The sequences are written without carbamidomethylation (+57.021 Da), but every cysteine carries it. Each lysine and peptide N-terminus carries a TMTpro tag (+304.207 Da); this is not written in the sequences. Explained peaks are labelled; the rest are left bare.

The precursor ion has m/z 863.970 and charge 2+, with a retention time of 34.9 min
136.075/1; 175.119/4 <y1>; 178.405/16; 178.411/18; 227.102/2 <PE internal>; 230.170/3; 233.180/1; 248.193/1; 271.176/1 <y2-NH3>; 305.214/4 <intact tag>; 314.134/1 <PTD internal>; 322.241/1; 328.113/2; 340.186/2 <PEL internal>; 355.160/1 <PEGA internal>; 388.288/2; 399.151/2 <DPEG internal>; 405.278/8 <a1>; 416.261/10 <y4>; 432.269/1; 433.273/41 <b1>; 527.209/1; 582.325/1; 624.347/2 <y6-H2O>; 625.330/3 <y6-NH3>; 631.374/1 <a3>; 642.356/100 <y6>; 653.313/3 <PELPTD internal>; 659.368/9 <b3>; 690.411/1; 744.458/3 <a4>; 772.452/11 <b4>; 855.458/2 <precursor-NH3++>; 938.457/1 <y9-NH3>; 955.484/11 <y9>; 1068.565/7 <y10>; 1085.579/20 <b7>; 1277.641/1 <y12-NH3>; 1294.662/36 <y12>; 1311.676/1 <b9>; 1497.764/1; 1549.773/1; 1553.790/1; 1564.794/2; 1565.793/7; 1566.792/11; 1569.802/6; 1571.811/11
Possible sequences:
1) QPELPTDPEGALR 99%
PTMs: only the fixed ones | Share of listed intensity explained: 76% | From protein: Protein phosphatase 1F (PPM1F, P49593) | Protein's organism: Homo sapiens | Residues whose order the peaks leave open: P2-E3, P5-D7, P8-E9, G10-L12

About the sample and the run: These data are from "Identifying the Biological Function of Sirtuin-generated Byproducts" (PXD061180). Organism of origin: Homo sapiens. Conditions of this sample: strain: HCT116; material: cell lysate; extract: soluble fraction after 48-58 °C heat gradient; multiplexed treatments: water control, O-acetyl-ADP-ribose, ADP-ribose, nicotinamide, NAD, AMP (1 mM each). The protease here was trypsin. The mass spectrometer used was Orbitrap Fusion Lumos, with HCD as the fragmentation method.